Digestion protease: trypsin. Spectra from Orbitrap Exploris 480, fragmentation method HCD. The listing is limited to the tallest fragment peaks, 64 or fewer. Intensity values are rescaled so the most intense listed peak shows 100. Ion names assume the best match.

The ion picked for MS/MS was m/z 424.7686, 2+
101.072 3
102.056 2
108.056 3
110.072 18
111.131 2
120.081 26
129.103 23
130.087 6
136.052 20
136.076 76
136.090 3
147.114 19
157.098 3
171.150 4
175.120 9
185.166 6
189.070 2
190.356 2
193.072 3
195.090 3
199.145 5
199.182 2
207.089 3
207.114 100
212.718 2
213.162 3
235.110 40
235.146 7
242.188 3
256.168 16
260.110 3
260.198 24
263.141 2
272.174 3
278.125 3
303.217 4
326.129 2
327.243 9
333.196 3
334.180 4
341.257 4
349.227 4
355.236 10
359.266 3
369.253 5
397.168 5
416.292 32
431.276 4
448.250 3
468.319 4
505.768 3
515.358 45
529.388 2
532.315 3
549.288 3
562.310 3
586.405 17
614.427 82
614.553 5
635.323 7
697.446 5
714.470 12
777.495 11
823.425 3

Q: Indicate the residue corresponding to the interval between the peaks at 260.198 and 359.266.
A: The gap equals 99.068 and corresponds to valine (V), which has a residue mass of 99.068.

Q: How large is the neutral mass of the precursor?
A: 847.523 Da, calculated as (m/z − 1.00728) × 2.

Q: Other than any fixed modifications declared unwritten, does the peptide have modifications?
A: No, none to report.

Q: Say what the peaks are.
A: 147.114 [y1 +K]; 260.198 [y2 +L]; 359.266 [y3 +V]; 416.292 [y4 +G]; 515.358 [y5 +V]; 614.427 [y6 +V]; 777.495 [y7 +Y]; 235.110 [b2 +AY]; 334.180 [b3 +V]; 129.103 [y1-18]; 130.087 [y1-17]; 242.188 [y2-18]; 341.257 [y3-18]; 207.114 [a2]; 157.098 [int(VG)]; 171.150 [int(VV-28)]; 185.166 [int(VL-28)]; 199.145 [int(VV)]; 213.162 [int(VL)]; 235.146 [int(YV-28)]; 256.168 [int(VVG)]; 263.141 [int(YV)]; 355.236 [int(VVGV)]; 369.253 [int(VGVL)]; 136.076 [imm Y]

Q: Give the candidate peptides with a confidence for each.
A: AYVVGVLK
Match probability: 99%

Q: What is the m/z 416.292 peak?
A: Identity of m/z 416.292: y4 - the last 4 residues (GVLK), charge 1+.